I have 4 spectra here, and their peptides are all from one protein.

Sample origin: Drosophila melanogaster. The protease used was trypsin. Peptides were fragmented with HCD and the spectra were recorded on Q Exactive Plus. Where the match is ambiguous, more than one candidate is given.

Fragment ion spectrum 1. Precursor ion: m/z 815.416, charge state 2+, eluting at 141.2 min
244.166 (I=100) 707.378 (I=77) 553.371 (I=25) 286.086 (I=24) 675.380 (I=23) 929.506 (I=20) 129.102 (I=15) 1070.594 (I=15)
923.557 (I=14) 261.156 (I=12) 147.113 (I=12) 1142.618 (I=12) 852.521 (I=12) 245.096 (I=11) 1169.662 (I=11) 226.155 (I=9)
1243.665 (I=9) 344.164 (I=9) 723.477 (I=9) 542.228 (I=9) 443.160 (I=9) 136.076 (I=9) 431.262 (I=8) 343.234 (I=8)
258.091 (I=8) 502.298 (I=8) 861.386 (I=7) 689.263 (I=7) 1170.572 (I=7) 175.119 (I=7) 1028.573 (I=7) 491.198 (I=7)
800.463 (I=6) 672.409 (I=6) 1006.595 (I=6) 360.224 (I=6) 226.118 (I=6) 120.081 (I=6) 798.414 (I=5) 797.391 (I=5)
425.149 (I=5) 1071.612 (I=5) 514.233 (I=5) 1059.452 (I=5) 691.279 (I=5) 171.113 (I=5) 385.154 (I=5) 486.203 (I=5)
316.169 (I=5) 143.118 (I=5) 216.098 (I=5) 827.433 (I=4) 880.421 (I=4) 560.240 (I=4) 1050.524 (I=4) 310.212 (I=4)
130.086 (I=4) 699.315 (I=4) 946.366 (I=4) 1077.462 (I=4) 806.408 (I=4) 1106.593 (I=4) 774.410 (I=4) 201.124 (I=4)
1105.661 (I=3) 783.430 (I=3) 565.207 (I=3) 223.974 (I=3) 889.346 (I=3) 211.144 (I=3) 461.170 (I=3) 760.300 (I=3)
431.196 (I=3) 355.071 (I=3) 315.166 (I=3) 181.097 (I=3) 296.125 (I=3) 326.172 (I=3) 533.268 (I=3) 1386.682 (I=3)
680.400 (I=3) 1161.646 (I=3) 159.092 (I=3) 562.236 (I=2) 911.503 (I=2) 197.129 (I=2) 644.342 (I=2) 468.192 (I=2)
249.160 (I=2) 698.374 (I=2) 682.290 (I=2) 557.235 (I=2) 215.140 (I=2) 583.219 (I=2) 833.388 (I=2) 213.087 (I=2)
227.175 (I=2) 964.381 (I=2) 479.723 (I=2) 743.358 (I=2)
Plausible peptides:
- ESPM[Oxidation]VM[Oxidation]AEGLPLVPK (very high, 99%)
Identified fragments:
* 244.166 = y2
* 707.378 = y13++
* 553.371 = y5
* 675.380 = y13-CH4SO++
* 129.102 = y1-H2O
* 1070.594 = y10
* 923.557 = y9
* 147.113 = y1
* 852.521 = y8
* 245.096 = internal-PM[Oxidation]
* 1169.662 = y11
* 226.155 = y2-H2O
* 344.164 = internal-PM[Oxidation]V
* 723.477 = y7
* 542.228 = b5-H2O
* 443.160 = b4-H2O
* 343.234 = y3
* 689.263 = b6-H2O
* 491.198 = internal-PM[Oxidation]VM[Oxidation]
* 1006.595 = y10-CH4SO
* 1059.452 = b10-H2O
* 691.279 = internal-PM[Oxidation]VM[Oxidation]AE
* 171.113 = internal-GL
* 143.118 = internal-GL-CO
* 560.240 = b5
* 310.212 = internal-PLV
* 130.086 = y1-NH3
* 946.366 = b9-H2O
* 1077.462 = b10
* 806.408 = parent-H2O++
* 1105.661 = y11-CH4SO
* 889.346 = b8-H2O
* 211.144 = internal-LP
* 461.170 = b4
* 760.300 = b7-H2O
* 431.196 = internal-SPM[Oxidation]V
* 296.125 = b3-H2O
* 562.236 = internal-PM[Oxidation]VM[Oxidation]A
* 197.129 = internal-VP
* 698.374 = y13-H2O++
* 964.381 = b9

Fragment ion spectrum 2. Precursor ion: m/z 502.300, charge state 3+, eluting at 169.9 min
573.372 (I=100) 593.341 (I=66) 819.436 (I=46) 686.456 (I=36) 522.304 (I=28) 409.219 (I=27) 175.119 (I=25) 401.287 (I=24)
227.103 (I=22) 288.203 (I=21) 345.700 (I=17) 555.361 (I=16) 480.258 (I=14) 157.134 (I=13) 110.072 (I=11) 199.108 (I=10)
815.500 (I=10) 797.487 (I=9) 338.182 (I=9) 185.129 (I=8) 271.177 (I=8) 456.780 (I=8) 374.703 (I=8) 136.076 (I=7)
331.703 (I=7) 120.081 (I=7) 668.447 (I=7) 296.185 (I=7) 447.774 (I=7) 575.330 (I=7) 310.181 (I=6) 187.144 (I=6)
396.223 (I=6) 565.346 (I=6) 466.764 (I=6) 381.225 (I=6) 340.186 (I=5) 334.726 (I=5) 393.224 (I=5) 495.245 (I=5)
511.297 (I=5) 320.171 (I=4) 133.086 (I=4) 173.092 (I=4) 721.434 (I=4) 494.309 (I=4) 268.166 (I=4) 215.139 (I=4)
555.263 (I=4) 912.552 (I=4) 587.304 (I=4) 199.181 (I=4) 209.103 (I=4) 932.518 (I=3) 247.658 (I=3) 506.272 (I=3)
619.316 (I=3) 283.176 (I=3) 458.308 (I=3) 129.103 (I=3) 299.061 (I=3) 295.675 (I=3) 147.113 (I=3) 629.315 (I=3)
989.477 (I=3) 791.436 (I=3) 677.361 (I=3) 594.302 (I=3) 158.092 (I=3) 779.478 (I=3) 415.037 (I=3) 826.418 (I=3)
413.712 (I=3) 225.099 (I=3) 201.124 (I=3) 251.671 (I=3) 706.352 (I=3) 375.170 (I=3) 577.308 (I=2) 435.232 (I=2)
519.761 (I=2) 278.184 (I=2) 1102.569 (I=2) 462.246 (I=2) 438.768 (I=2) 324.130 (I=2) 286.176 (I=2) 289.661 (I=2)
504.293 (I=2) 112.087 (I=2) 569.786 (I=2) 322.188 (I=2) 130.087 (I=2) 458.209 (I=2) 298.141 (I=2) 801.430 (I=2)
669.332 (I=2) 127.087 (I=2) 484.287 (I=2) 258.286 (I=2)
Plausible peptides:
- LSHAIAPELATLLR (very high, 99%)
Identified fragments:
* 573.372 = y5
* 593.341 = b6
* 819.436 = b8
* 686.456 = y6
* 522.304 = b5
* 409.219 = b4
* 175.119 = y1
* 401.287 = y3
* 227.103 = internal-PE
* 288.203 = y2
* 345.700 = b7++
* 555.361 = y5-H2O
* 157.134 = internal-AI-CO
* 110.072 = H immonium
* 199.108 = internal-PE-CO
* 815.500 = y7
* 797.487 = y7-H2O
* 338.182 = b3
* 185.129 = internal-AI
* 271.177 = y2-NH3
* 456.780 = y8++
* 668.447 = y6-H2O
* 447.774 = y8-H2O++
* 575.330 = b6-H2O
* 187.144 = internal-TL-CO
* 565.346 = a6
* 466.764 = b9++
* 381.225 = a4
* 340.186 = internal-PEL
* 334.726 = y6-H2O++
* 393.224 = internal-HAIA
* 320.171 = b3-H2O
* 173.092 = internal-AT
* 494.309 = a5
* 268.166 = internal-LAT-H2O
* 215.139 = internal-TL
* 912.552 = y8
* 209.103 = internal-HA
* 932.518 = b9
* 791.436 = a8
* 158.092 = y1-NH3
* 225.099 = internal-SH
* 201.124 = b2
* 251.671 = y4++
* 278.184 = y5-H2O++
* 286.176 = internal-LAT
* 504.293 = b5-H2O
* 112.087 = R-NH3 immonium
* 322.188 = internal-HAI
* 298.141 = internal-APE
* 801.430 = b8-H2O

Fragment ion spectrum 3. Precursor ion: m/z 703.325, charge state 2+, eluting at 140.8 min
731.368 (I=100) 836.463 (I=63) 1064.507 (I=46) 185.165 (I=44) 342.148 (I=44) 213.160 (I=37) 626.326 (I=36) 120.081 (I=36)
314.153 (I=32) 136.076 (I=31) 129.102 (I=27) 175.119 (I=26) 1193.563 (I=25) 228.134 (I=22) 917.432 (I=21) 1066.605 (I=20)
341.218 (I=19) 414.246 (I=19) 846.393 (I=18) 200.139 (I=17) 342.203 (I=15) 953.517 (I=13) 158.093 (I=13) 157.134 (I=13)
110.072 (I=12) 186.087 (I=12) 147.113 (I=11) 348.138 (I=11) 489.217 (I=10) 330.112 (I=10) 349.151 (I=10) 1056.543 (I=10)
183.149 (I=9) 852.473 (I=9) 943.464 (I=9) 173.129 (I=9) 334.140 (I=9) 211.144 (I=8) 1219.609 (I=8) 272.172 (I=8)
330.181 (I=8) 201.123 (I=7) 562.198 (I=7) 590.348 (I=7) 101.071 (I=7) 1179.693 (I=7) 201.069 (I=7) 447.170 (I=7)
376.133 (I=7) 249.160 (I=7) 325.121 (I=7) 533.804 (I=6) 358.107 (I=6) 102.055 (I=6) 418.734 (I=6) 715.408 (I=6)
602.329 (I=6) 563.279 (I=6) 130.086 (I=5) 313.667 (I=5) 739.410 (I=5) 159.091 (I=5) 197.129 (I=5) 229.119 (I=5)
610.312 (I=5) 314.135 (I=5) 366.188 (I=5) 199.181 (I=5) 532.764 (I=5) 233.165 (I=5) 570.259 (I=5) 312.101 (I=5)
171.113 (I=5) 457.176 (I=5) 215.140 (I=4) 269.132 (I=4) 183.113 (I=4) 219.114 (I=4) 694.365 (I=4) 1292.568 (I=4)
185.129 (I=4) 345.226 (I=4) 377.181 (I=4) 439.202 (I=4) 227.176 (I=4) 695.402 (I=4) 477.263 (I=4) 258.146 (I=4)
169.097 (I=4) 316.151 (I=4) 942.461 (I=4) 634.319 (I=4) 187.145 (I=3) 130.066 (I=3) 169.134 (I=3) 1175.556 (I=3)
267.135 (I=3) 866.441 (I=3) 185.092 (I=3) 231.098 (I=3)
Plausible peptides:
- LC[Nethylmaleimide]FADPASVSDR (very high, 99%)
Identified fragments:
* 731.368 = y7
* 1064.507 = y10
* 342.148 = b2
* 120.081 = F immonium
* 314.153 = a2
* 175.119 = y1
* 917.432 = y9
* 846.393 = y8
* 158.093 = y1-NH3
* 489.217 = b3
* 334.140 = internal-FAD
* 562.198 = internal-C[Nethylmaleimide]FAD
* 447.170 = internal-C[Nethylmaleimide]FA
* 563.279 = y5
* 366.188 = y7++
* 1292.568 = y11
* 377.181 = y3
* 258.146 = internal-ASV
* 634.319 = y6
Probable co-eluting peptide: NLILTHIQELGR [z=2] - b2 228.134, b3 341.218, y3 345.226, y5 602.329, y6 715.408, y7 852.473, y8 953.517, y9 1066.605, y10 1179.693

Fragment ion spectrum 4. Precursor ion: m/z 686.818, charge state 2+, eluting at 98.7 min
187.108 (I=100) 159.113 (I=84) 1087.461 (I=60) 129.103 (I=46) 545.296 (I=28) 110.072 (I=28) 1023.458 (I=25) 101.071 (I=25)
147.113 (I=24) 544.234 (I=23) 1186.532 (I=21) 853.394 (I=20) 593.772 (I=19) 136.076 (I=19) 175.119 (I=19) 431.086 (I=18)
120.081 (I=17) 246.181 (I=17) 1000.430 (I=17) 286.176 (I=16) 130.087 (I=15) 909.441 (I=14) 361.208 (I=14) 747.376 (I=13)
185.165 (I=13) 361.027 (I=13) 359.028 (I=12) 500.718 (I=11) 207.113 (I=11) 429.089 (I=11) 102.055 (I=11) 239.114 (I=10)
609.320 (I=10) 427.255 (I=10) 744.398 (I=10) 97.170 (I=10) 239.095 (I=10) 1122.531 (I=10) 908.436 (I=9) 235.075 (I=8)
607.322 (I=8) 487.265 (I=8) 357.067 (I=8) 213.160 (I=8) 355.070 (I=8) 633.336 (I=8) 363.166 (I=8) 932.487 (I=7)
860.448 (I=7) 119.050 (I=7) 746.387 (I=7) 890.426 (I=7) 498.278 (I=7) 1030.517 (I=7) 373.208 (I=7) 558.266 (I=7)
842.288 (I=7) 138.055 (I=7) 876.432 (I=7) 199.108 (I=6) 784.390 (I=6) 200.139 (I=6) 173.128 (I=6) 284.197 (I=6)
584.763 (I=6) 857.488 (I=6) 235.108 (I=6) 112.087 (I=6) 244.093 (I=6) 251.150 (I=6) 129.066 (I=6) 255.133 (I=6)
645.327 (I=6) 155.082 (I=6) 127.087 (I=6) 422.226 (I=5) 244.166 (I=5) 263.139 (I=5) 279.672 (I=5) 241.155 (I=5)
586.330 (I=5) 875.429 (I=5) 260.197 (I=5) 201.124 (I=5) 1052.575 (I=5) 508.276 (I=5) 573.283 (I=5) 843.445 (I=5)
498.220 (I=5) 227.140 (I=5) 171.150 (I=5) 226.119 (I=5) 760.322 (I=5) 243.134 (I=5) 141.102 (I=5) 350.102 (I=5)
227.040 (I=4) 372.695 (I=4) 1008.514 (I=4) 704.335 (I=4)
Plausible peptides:
- SVVSM[Oxidation]DETFDVK (very high, 99%)
Identified fragments:
* 187.108 = b2
* 159.113 = a2
* 1087.461 = y9
* 129.103 = y1-H2O
* 1023.458 = y9-CH4SO
* 147.113 = y1
* 544.234 = y9++
* 1186.532 = y10
* 853.394 = y7
* 593.772 = y10++
* 120.081 = F immonium
* 246.181 = y2
* 1000.430 = y8
* 286.176 = b3
* 130.087 = y1-NH3
* 361.208 = y3
* 500.718 = y8++
* 102.055 = E immonium
* 609.320 = y5
* 1122.531 = y10-CH4SO
* 235.075 = internal-SM[Oxidation]
* 373.208 = b4
* 584.763 = y10-H2O++
* 508.276 = y4
* 350.102 = internal-SM[Oxidation]D

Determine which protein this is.
Sterol regulatory element-binding protein cleavage-activating protein (SCAP, A1Z6J2).

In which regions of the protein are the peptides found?
SVVSMDETFDVK (449-460), LCFADPASVSDR (580-591), LSHAIAPELATLLR (757-770), ESPMVMAEGLPLVPK (802-816).

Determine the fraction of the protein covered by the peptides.
Coverage = 53/1276 residues = 4%.